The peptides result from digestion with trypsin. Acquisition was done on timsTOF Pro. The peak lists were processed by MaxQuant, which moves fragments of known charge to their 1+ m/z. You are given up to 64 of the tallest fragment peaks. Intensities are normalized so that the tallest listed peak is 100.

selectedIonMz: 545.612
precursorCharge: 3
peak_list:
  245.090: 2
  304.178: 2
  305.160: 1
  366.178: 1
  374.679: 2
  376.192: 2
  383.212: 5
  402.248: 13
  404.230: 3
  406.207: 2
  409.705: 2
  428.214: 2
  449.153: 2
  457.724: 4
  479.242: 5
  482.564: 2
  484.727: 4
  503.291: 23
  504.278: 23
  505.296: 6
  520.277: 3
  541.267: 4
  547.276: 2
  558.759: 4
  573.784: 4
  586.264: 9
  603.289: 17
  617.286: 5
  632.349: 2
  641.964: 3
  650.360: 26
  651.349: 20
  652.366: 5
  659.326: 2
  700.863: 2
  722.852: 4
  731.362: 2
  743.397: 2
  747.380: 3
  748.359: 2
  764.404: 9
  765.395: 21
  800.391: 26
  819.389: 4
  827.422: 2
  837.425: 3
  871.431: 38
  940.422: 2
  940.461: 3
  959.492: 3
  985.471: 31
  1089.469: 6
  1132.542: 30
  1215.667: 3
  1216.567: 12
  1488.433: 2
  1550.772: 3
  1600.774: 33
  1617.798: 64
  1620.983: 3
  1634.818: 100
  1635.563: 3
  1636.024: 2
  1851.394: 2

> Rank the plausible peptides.
YAHVDK[hydroxyisobutyryl]ANFTVQR, probability 90%

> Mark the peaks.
[(402.248, "y3"), (409.705, "y7-NH3++"), (484.727, "b8-NH3++"), (503.291, "y4"), (586.264, "b5"), (632.349, "y10++"), (650.360, "y5"), (700.863, "y11++"), (747.380, "y6-NH3"), (764.404, "y6"), (800.391, "b6"), (871.431, "b7"), (985.471, "b8"), (1132.542, "b9"), (1216.567, "b10-NH3"), (1634.818, "precursor")]